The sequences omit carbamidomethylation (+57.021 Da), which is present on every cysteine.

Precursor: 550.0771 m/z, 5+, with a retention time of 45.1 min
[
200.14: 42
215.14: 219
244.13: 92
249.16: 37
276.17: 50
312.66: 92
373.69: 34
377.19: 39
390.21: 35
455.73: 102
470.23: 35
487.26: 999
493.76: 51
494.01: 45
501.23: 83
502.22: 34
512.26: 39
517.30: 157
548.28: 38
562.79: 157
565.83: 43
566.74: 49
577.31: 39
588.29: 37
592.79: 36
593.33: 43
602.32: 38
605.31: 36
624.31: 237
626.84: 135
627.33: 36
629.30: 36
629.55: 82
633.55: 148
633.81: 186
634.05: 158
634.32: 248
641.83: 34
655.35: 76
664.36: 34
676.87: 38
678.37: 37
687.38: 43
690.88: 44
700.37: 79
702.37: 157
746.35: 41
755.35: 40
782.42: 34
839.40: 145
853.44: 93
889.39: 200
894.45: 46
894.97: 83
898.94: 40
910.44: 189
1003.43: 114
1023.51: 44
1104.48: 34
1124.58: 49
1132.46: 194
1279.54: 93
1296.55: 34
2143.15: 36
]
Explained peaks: y2 +TR (276.17) | y3 +N (390.21) | y4 +P (487.26) | y4++ (244.13) | y5 +H (624.31) | y5++ (312.66) | y7 +SQ (839.40) | y8 +A (910.44) | y8++ (455.73) | y9 +I (1023.51) | y9++ (512.26) | y10 +T (1124.58) | y10++ (562.79) | y11++ +K (626.84) | y12++ +F (700.37) | y14+++ +NE (548.28) | b2 +TL (215.14) | y4-NH3 (470.23) | internal YGR (377.19)
Candidate: TLYGRPNWDNEFKTIASQHPNTR at M+1
Chance of being right: 90%
PTMs: none
Chemical formula: C121H181N37O37
Bond coverage: 12 of 22
From protein: NADPH oxidase 2 (CYBB, P04839)
Location: 509-531
Taxon: Homo sapiens
Measured neutral mass: 2745.349 Da (M+1 peak)
Order not fixed by the main ion series: T1-L2, Y3-D9, N10-E11, S17-Q18, T22-R23

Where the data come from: This sample is of Homo sapiens origin. The proteins underwent trypsin digestion. Spectra were acquired by HCD fragmentation.